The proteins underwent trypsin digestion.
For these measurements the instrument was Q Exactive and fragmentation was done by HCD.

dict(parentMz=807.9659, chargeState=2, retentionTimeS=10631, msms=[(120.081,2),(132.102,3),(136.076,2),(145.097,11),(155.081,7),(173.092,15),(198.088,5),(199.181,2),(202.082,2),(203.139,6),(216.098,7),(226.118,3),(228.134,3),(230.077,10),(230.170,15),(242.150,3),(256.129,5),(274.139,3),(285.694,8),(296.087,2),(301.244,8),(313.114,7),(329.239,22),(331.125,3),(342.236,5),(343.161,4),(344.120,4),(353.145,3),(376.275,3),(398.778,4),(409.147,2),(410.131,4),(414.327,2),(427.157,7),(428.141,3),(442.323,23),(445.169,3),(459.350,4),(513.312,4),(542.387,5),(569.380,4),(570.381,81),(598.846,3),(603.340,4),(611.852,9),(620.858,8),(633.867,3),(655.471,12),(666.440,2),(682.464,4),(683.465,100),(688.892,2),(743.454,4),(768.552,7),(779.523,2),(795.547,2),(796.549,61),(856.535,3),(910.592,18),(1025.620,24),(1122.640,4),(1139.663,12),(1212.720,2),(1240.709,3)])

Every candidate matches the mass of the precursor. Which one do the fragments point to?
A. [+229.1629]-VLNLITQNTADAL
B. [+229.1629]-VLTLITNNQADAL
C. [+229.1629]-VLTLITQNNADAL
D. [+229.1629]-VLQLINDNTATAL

It's D: [+229.1629]-VLQLINDNTATAL.

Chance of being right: 99%
Fragment assignments:
132.102 → y1
203.139 → y2
329.239 → b1
442.323 → b2
570.381 → b3
683.465 → b4
796.549 → b5
910.592 → b6
1025.620 → b7
1139.663 → b8
1240.709 → b9
666.440 → b4-NH3
779.523 → b5-NH3
1122.640 → b8-NH3
301.244 → a1
414.327 → a2
542.387 → a3
655.471 → a4
768.552 → a5
1212.720 → a9
145.097 → int TA-CO
155.081 → int TA-H2O
173.092 → int TA
198.088 → int NT-H2O
202.082 → int ND-CO
216.098 → int NT
228.134 → int IN
230.077 → int ND
242.150 → int LQ
256.129 → int TAT-H2O
274.139 → int TAT
313.114 → int DNT-H2O
331.125 → int DNT
343.161 → int IND
344.120 → int NDN
445.169 → int NDNT
230.170 → tag ion